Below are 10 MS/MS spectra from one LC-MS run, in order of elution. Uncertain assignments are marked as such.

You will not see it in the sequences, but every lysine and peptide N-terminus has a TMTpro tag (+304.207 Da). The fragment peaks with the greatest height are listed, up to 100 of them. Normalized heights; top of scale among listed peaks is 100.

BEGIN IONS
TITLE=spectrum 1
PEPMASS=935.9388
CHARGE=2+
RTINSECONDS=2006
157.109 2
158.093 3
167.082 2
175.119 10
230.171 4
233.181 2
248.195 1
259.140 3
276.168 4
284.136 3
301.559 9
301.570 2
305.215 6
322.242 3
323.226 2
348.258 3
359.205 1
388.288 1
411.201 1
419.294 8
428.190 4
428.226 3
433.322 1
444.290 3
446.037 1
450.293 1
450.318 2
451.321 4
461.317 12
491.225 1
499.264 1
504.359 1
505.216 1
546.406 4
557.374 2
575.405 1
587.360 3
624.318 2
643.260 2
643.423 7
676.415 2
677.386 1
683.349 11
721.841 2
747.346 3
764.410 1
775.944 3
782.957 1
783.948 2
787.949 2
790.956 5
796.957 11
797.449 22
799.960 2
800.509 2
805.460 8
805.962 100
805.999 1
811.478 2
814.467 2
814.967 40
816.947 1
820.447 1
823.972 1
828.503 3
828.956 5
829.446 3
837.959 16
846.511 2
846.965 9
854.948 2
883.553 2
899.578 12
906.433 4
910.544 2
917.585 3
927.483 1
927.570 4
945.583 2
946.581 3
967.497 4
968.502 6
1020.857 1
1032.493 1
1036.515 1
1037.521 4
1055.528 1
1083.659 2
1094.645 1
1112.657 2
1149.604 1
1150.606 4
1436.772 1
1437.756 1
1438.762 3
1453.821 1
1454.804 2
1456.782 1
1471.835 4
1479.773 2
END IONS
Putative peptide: RLS(+79.97)GGAVPS(+79.97)ASM(+15.99)TR selected as M+1
ID confidence: possible
Other possibilities: RLS(+79.97)GGAVPSAS(+79.97)M(+15.99)TR selected as M+1 - unlikely
Ion assignments under the best match:
157.11 → y1-H2O
158.09 → y1-NH3
175.12 → y1
259.14 → y2-NH3
276.17 → y2
305.22 → tag ion
359.21 → y3-CH4SO
433.32 → a1
461.32 → b1
546.41 → a2
557.37 → b2-NH3
643.42 → b3-H3PO4
747.35 → y7-H3PO4
828.50 → b6-H3PO4
927.57 → b7-H3PO4

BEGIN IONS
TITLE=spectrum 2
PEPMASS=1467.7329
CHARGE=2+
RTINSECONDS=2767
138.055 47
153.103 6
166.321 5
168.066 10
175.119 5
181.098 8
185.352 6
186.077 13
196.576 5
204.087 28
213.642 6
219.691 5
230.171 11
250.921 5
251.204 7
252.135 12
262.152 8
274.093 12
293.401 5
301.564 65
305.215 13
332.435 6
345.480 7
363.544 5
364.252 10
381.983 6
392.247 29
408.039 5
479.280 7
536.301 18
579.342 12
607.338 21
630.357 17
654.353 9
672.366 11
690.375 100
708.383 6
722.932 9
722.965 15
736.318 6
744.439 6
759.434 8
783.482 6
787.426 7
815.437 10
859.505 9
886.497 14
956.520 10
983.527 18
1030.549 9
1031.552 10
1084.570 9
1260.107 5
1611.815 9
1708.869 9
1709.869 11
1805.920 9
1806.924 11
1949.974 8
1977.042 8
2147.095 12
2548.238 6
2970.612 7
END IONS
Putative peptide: SSGAT(+79.97)PVSGPPPPSASSTPAGQPTAVSR selected as M+2
ID confidence: possible
Other possibilities: SSGATPVS(+79.97)GPPPPSASSTPAGQPTAVSR selected as M+2 - unlikely; SSGATPVSGPPPPSASS(+79.97)TPAGQPTAVSR selected as M+2 - unlikely
Ion assignments under the best match:
175.12 → y1
252.14 → internal GPP
262.15 → y2
305.22 → tag ion
364.25 → a1
392.25 → b1
479.28 → b2
536.30 → b3
579.34 → a4
607.34 → b4
630.36 → y6
690.38 → b5-H3PO4
787.43 → b6-H3PO4
815.44 → y8
886.50 → b7-H3PO4
983.53 → y10
1030.55 → b9-H3PO4
1031.55 → b9-H3PO4 M+1
1084.57 → y11

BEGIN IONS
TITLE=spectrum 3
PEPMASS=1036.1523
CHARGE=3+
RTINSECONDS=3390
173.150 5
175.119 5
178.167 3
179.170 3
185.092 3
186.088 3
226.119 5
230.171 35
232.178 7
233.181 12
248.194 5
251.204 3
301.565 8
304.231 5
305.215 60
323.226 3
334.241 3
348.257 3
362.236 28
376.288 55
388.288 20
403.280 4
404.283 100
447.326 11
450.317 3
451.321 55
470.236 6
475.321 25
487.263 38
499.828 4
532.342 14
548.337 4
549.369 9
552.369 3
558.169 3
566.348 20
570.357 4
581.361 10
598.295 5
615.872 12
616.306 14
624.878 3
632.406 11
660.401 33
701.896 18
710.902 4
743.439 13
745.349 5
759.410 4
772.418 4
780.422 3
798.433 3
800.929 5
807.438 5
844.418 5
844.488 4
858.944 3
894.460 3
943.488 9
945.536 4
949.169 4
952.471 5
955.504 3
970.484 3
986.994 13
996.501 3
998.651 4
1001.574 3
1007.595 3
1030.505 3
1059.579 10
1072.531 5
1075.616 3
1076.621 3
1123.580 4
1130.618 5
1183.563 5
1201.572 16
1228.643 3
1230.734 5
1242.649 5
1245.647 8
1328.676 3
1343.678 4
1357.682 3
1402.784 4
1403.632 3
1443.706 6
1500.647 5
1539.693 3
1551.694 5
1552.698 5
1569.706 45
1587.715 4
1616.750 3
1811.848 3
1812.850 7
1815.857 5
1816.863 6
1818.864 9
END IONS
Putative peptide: GLGQM(+15.99)TTNADT(+79.97)DGDS(+79.97)YKDK selected as M+1
ID confidence: possible
Other possibilities: GLGQM(+15.99)T(+79.97)TNADTDGDS(+79.97)YKDK selected as M+1 - unlikely; GLGQM(+15.99)TT(+79.97)NADTDGDS(+79.97)YKDK selected as M+1 - unlikely
Ion assignments under the best match:
305.22 → tag ion
334.24 → a1
362.24 → b1
447.33 → a2
451.32 → y1
475.32 → b2
499.83 → y3^2
532.34 → b3
548.34 → y2-H2O
566.35 → y2
581.36 → y4^2
615.87 → y5-H3PO4^2
632.41 → a4
660.40 → b4
701.90 → y7-H3PO4^2
743.44 → b5-CH4SO
759.41 → y8-H3PO4^2
807.44 → b5
844.49 → b6-CH4SO
945.54 → b7-CH4SO
998.65 → y3
1059.58 → b8-CH4SO
1123.58 → b8
1130.62 → b9-CH4SO
1230.73 → y5-H3PO4
1245.65 → b10-CH4SO
1402.78 → y7-H3PO4

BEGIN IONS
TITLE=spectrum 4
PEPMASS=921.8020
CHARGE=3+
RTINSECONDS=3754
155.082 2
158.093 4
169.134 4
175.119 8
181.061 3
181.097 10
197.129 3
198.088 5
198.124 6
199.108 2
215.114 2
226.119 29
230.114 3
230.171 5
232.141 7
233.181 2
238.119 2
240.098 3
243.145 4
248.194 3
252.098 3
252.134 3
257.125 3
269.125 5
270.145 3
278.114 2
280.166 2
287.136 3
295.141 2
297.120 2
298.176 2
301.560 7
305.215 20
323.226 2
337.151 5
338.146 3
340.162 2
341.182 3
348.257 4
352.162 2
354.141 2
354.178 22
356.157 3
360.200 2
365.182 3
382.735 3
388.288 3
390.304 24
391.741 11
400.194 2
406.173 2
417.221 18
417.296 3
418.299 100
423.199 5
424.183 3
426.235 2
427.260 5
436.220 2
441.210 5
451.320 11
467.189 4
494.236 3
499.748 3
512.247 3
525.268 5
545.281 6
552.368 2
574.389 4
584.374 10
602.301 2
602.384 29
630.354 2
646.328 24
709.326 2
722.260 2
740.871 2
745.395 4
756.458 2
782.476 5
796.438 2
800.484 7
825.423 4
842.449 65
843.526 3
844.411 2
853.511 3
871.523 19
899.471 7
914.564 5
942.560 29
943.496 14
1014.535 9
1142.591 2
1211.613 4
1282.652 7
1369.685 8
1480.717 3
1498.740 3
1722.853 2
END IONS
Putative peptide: LPSPTAAPQQSAS(+79.97)QATPVTQGQGR selected as M+1
ID confidence: probable
Other possibilities: LPSPTAAPQQS(+79.97)ASQATPVTQGQGR selected as M+1 - unlikely
Ion assignments under the best match:
158.09 → y1-NH3
169.13 → internal PV-CO
175.12 → y1
181.10 → internal PT-H2O
197.13 → internal PV
198.12 → internal PQ-CO
199.11 → internal PT
215.11 → y2-NH3
226.12 → internal PQ
230.11 → internal TQ
232.14 → y2
252.13 → internal PTA-H2O
257.13 → internal QQ
269.13 → internal QSA-H2O
270.15 → internal PTA
280.17 → internal TPV-H2O
287.14 → internal QSA
298.18 → internal TPV
305.22 → tag ion
341.18 → internal PTAA
354.18 → internal PQQ
360.20 → y3
390.30 → a1
400.19 → y4-NH3
417.22 → y4
418.30 → b1
426.24 → internal PVTQ
441.21 → internal PQQS
512.25 → internal PQQSA
525.27 → internal PSPTAA
545.28 → y5
574.39 → a3
584.37 → b3-H2O
602.38 → b3
646.33 → y6
745.40 → y7
782.48 → b5-H2O
800.48 → b5
825.42 → y8-NH3
842.45 → y8
843.53 → a6
853.51 → b6-H2O
871.52 → b6
914.56 → a7
942.56 → b7
943.50 → y9
1014.54 → y10
1142.59 → y11
1211.61 → y12-H3PO4
1282.65 → y13-H3PO4
1369.69 → y14-H3PO4
1722.85 → y17-H3PO4

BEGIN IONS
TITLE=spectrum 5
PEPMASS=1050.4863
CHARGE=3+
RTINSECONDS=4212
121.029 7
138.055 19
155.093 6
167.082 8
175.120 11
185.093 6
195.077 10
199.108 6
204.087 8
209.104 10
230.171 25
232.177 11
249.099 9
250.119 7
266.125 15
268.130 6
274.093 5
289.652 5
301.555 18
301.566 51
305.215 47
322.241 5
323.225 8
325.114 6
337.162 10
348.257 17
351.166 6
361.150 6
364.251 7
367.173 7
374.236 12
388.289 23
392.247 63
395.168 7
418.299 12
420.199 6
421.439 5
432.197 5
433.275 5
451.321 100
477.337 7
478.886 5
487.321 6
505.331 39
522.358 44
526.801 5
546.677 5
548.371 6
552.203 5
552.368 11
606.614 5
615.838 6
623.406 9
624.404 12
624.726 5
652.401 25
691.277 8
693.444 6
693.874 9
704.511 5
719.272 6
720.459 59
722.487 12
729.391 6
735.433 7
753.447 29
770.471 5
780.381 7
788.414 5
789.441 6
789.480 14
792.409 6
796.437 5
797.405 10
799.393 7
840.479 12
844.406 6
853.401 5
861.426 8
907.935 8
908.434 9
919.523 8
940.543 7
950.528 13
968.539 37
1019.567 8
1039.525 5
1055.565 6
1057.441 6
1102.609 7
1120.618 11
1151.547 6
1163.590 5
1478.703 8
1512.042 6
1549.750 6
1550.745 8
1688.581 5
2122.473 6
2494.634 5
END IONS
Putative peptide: SLFTSQSS(+79.97)GEGEAHQTTES(+79.97)PTAK selected as M+1
ID confidence: likely
Other possibilities: SLFTSQSSGEGEAHQT(+79.97)TES(+79.97)PTAK selected as M+1 - unlikely
Ion assignments under the best match:
199.11 → internal PT
209.10 → internal AH
266.13 → internal HQ
305.22 → tag ion
337.16 → internal AHQ
364.25 → a1
367.17 → internal HQT
392.25 → b1
395.17 → internal GEAH
451.32 → y1
477.34 → a2
487.32 → b2-H2O
505.33 → b2
522.36 → y2
623.41 → y3
624.40 → a3
652.40 → b3
720.46 → y4
735.43 → b4-H2O
753.45 → b4
789.48 → y5-H3PO4
840.48 → b5
940.54 → a6
950.53 → b6-H2O
968.54 → b6
1019.57 → y7-H3PO4
1055.57 → b7
1120.62 → y8-H3PO4

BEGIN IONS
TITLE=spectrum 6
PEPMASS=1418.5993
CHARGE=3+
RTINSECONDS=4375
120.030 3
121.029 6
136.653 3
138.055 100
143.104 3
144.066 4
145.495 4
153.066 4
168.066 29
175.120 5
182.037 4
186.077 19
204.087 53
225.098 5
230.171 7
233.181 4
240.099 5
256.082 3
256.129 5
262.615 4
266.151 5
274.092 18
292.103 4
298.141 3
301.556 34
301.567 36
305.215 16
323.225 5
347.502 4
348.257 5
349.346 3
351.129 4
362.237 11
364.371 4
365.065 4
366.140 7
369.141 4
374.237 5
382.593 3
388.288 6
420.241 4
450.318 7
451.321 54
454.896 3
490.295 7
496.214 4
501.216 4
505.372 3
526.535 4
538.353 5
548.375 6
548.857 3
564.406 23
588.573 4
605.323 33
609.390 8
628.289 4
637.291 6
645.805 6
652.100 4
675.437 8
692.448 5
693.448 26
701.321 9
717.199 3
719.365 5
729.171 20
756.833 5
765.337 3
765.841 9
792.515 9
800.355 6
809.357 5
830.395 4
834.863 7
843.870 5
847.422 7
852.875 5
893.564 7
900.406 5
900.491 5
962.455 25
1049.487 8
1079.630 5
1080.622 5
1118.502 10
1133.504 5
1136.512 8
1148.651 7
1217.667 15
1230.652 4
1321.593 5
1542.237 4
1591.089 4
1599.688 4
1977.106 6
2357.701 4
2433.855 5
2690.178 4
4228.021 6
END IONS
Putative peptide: GQDNQDSSHQESS(+79.97)LQQEAGEDSVS(+79.97)S(+79.97)GETVELK
ID confidence: possible
Other possibilities: GQDNQDSSHQESS(+79.97)LQQEAGEDS(+79.97)VSS(+79.97)GETVELK - unlikely; GQDNQDSSHQESSLQQEAGEDS(+79.97)VS(+79.97)S(+79.97)GETVELK - unlikely; GQDNQDSSHQESS(+79.97)LQQEAGEDS(+79.97)VS(+79.97)SGETVELK - unlikely
Ion assignments under the best match:
305.22 → tag ion
362.24 → b1
451.32 → y1
490.30 → b2
564.41 → y2
605.32 → b3
628.29 → b9-H2O^2
637.29 → b9^2
675.44 → y3-H2O
693.45 → y3
701.32 → b10^2
719.37 → b4
756.83 → b11-H2O^2
765.84 → b11^2
792.52 → y4
809.36 → b12^2
830.40 → b5-NH3
843.87 → b13-H3PO4^2
847.42 → b5
893.56 → y5
900.41 → b14-H3PO4^2
962.46 → b6
1049.49 → b7
1079.63 → y7
1118.50 → b8-H2O
1136.51 → b8
1148.65 → y8-H3PO4
1599.69 → b12-H2O

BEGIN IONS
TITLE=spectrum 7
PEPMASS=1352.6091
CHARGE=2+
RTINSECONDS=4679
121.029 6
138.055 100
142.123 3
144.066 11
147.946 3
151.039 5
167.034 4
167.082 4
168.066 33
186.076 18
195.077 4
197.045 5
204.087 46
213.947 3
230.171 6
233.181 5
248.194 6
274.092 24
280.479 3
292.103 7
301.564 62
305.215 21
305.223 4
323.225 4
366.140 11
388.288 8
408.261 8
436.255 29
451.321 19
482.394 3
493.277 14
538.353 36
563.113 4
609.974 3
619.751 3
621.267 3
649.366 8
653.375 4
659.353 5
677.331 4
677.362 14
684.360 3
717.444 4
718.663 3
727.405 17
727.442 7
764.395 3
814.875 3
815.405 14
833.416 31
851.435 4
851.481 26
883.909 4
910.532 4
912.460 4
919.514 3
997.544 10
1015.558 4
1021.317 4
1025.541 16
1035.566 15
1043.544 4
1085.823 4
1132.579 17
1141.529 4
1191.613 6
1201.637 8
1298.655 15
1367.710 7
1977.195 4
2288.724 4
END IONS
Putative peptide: MGPSSS(+79.97)PIPS(+79.97)PS(+79.97)PSPTDSK
ID confidence: likely
Other possibilities: none
Ion assignments:
305.22 → tag ion
408.26 → a1
436.26 → b1
451.32 → y1
493.28 → b2
538.35 → y2
649.37 → a4
653.38 → y3
659.35 → b4-H2O
677.36 → b4
764.40 → b5
833.42 → b6-H3PO4
851.48 → y5
1035.57 → y7
1043.54 → b8-H3PO4
1141.53 → b8
1201.64 → y9-H3PO4

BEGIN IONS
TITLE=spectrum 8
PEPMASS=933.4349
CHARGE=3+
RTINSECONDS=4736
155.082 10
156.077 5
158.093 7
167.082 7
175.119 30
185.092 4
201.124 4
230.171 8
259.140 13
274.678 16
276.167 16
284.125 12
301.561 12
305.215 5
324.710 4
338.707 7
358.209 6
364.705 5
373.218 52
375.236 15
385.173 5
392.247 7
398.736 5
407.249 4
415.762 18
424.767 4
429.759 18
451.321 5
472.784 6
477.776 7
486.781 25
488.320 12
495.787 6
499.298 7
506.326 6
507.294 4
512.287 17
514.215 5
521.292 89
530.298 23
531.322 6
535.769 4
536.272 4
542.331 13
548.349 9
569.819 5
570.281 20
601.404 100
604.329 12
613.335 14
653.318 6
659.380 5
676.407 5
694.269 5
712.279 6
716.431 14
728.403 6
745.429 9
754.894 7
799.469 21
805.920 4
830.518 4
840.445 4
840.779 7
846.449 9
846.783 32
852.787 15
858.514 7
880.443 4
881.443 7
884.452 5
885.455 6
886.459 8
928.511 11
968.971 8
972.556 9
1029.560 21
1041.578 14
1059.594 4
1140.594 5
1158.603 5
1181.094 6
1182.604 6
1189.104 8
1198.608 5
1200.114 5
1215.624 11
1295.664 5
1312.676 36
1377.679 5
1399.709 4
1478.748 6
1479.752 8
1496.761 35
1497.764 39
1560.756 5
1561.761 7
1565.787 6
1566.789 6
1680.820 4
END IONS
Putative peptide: SRQS(+79.97)LNS(+79.97)PSPGETEM(+15.99)DLLVTR selected as M+1
ID confidence: possible
Other possibilities: SRQS(+79.97)LNSPS(+79.97)PGETEM(+15.99)DLLVTR selected as M+1 - unlikely; SRQS(+79.97)LNSPSPGET(+79.97)EM(+15.99)DLLVTR selected as M+1 - unlikely
Ion assignments under the best match:
158.09 → y1-NH3
175.12 → y1
259.14 → y2-NH3
274.68 → b2^2
276.17 → y2
284.13 → internal PGE
305.22 → tag ion
338.71 → b3^2
358.21 → y3-NH3
373.22 → b4-H3PO4^2
375.24 → y3
385.17 → internal PGET
392.25 → b1
429.76 → b5-H3PO4^2
486.78 → b6-H3PO4^2
488.32 → y4
514.22 → internal PGETE
531.32 → b2-NH3
535.77 → b6^2
536.27 → b6^2 M+1
548.35 → b2
570.28 → b7-H3PO4^2
601.40 → y5
659.38 → b3-NH3
676.41 → b3
716.43 → y6
745.43 → b4-H3PO4
799.47 → y7-CH4SO
858.51 → b5-H3PO4
928.51 → y8-CH4SO
972.56 → b6-H3PO4
1029.56 → y9-CH4SO
1158.60 → y10-CH4SO
1215.62 → y11-CH4SO
1312.68 → y12-CH4SO
1399.71 → y13-CH4SO
1496.76 → y14-CH4SO
1497.76 → y14-CH4SO M+1
1560.76 → y14
1561.76 → y14 M+1

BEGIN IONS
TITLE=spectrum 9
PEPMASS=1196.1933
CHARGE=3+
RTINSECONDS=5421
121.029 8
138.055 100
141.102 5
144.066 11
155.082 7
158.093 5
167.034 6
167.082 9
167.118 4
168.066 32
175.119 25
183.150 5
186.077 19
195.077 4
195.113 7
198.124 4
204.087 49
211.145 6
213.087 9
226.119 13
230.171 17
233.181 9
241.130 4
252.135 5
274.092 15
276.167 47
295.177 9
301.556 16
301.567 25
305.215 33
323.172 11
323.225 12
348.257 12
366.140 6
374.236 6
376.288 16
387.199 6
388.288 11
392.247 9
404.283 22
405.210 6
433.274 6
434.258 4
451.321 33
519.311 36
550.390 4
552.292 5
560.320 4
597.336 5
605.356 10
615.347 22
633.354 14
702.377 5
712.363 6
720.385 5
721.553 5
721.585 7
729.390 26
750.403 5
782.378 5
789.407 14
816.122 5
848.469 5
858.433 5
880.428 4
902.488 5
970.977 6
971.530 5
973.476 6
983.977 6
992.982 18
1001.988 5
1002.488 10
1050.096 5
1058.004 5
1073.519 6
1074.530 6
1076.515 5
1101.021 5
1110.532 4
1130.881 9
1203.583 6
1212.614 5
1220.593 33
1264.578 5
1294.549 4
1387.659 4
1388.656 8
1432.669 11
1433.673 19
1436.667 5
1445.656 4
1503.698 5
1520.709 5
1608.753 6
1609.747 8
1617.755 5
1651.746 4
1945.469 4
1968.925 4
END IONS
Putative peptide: VDNSS(+79.97)LTGESEPQTRS(+79.97)PDFTNENPLETR selected as M+2
ID confidence: unlikely
Other possibilities: VDNSS(+79.97)LT(+79.97)GESEPQ(+0.98)TRSPDFTNENPLETR selected as M+1 - unlikely; VDNSS(+79.97)LTGES(+79.97)EPQTRSPDFTNENPLETR selected as M+2 - unlikely; VDNSSLT(+79.97)GESEPQTRS(+79.97)PDFTNENPLETR selected as M+2 - unlikely
Ion assignments under the best match:
158.09 → y1-NH3
175.12 → y1
276.17 → y2
305.22 → tag ion
376.29 → a1
387.20 → y3-H2O
404.28 → b1
405.21 → y3
519.31 → b2
597.34 → y5-H2O
605.36 → a3
615.35 → y5
633.35 → b3
702.38 → b4-H2O
712.36 → y6-NH3
720.39 → b4
729.39 → y6
789.41 → b5-H3PO4
858.43 → y7
902.49 → b6-H3PO4
1073.52 → y9
1074.53 → y9 M+1
1220.59 → y10
1432.67 → y12
1433.67 → y12 M+1

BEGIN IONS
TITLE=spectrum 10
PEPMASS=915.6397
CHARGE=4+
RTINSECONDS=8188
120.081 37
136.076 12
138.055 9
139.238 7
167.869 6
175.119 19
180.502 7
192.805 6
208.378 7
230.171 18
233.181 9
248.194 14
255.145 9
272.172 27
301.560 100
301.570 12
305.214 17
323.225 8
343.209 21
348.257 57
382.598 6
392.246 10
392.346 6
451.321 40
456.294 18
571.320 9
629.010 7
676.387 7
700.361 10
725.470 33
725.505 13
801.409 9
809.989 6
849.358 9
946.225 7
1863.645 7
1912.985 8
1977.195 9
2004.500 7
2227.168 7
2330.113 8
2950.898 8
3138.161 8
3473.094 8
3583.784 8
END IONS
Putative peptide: RTDS(+79.97)THS(+79.97)SNESEYTFSSEFAETEDIAPR selected as M+2
ID confidence: unlikely
Other possibilities: RTDSTHS(+79.97)SNES(+79.97)EYTFSSEFAETEDIAPR selected as M+2 - unlikely; RTDS(+79.97)THSS(+79.97)NESEYTFSSEFAETEDIAPR selected as M+2 - unlikely; RTDSTHS(+79.97)S(+79.97)NESEYTFSSEFAETEDIAPR selected as M+2 - unlikely
Ion assignments under the best match:
120.08 → Imm-F
136.08 → Imm-Y
175.12 → y1
255.15 → y2-NH3
272.17 → y2
305.21 → tag ion
343.21 → y3
456.29 → y4
571.32 → y5
700.36 → y6
801.41 → y7
849.36 → b12-H3PO4^2

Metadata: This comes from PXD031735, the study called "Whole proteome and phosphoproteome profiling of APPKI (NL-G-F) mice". Sample source (organism): Mus musculus. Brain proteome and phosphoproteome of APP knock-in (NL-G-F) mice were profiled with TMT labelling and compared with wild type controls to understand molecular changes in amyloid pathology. Sample conditions: material: brain. The protease used was trypsin. Acquired on Q Exactive HF with HCD.